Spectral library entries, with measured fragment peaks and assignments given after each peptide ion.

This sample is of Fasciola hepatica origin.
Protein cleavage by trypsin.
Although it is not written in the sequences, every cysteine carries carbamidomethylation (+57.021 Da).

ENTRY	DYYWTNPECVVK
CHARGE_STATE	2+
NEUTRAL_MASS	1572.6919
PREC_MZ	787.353
#m/z  Height (%)  Annotation
130.066  15
136.074  11  immonium Y
159.090  8  immonium W
251.089  14
251.100  37  a2
251.117  14
260.201  9
272.146  8
279.097  33  b2
350.146  19
359.154  11
387.114  8
387.186  11
397.146  11
427.190  9
442.164  26  b3
444.102  8
459.225  9
486.213  9
505.280  9  y4
555.316  9
610.254  9
628.235  12  b4
639.792  11  y10-NH3++
648.807  11
659.344  8
729.282  11  b5
731.361  70
731.407  26
762.342  11
778.398  12
826.357  21
842.336  13
845.426  53  y7
845.460  25
846.404  10
916.515  9
917.443  9
928.411  11
940.380  9  b7
946.455  100  y8
946.485  70
957.455  9
1052.519  11
1116.648  9
1118.650  8
1132.523  26  y9
1132.572  26
1133.549  34
1136.489  8
1294.531  11
1295.633  31  y10
1345.604  8
1370.589  5
1410.602  5
1428.593  9
1573.761  40
1880.898  11
//
Confidence: confident

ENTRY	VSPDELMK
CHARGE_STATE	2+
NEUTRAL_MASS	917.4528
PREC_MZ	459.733
#m/z  Height (%)  Annotation
120.082  16
159.114  20  a2
187.105  41  b2
188.113  4
213.090  5
215.140  9
288.201  7
342.131  9  internal PDE
347.125  9
347.211  8
348.118  9
397.032  11
427.216  15
441.795  9
451.261  8
520.278  7  y4
550.291  12
557.260  6
562.316  18
563.320  18
635.301  16  y5
663.368  9
675.401  9
675.409  13
676.411  16
682.320  9
697.385  9
716.437  6
717.387  4
718.397  6
724.317  7
732.351  100
732.362  80  y6
732.379  65
733.342  16
744.257  4
772.320  4
787.382  5
819.377  22
819.390  12  y7
819.413  34
826.350  4
829.388  5
909.414  20
//
Confidence: confident